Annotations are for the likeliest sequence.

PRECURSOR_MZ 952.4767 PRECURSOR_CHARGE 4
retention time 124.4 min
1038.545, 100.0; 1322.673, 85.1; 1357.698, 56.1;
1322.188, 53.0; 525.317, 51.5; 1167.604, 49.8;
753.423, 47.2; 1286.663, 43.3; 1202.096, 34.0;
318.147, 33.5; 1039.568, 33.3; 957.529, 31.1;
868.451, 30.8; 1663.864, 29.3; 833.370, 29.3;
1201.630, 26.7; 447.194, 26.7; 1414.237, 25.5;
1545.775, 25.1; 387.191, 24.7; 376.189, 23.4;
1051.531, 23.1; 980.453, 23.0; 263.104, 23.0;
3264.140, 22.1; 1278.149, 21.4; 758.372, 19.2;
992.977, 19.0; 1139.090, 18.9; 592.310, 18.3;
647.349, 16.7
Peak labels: 525.317: y4 | 753.423: y6 +LD | 868.451: y7 +D | 1038.545: y9 +GL | 1167.604: y10 +E | 1663.864: y14 | 1286.663: y23(2+) | 1322.188: y24(2+) +A | 1357.698: y25(2+) +A | 1414.237: y26(2+) +L | 318.147: b3 +AM[Oxidation]V | 447.194: b4 +E | 833.370: b8 | 980.453: b9 +F | 1278.149: y23-NH3(2+) | 263.104: DF internal | 376.189: IDF internal | 387.191: VETG internal
Putative peptide: AM[Oxidation]VETGIDFLAAGIGNIHGPYPVNWEGLDLDHLQK, probability 90%
Modified residues: oxidation on M2; Formula: C172H260N44O52S; Calculated monoisotopic mass: 3805.8774 Da; Bond coverage: 13 of 34; Taxon: Streptococcus pneumoniae

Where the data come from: Source species: Streptococcus pneumoniae D39. Experimental condition: strain: D39; material: cell lysate; medium: C+Y medium; time: exponential phase (OD600 0.2); extract: GFP-Trap pull-down. Protein digestion was performed with trypsin. Mass spectrometer used: Orbitrap Exploris 480.